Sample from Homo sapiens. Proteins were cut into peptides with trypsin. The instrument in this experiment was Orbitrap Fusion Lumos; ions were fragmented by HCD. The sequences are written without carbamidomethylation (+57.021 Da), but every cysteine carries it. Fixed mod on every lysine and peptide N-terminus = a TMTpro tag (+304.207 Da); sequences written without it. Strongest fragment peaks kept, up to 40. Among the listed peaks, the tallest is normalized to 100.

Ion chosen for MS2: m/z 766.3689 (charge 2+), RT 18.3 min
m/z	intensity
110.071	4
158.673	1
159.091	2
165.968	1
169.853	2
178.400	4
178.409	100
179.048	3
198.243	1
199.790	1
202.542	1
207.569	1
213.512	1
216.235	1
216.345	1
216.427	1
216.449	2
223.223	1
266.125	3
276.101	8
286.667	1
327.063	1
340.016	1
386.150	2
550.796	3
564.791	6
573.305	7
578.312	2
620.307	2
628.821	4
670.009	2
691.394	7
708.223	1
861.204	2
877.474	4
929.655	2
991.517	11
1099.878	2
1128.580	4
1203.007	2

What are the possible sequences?
1) EGSIWNHQPC (confident, 99%)

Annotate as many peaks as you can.
- 110.07: Imm-H
- 159.09: Imm-W
- 179.05: y1
- 276.10: y2
- 386.15: y3-H2O
- 564.79: b7++
- 578.31: b3
- 620.31: b8-NH3++
- 628.82: b8++
- 691.39: b4
- 877.47: b5
- 991.52: b6
- 1128.58: b7

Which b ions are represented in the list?
b3, b4, b5, b6, b7 and b8.

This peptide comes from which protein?
Vesicular integral-membrane protein VIP36 (LMAN2, Q12907), residues 98 to 107.

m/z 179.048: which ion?
m/z 179.048 is identified as y1, representing the last residue (C), charge 1+.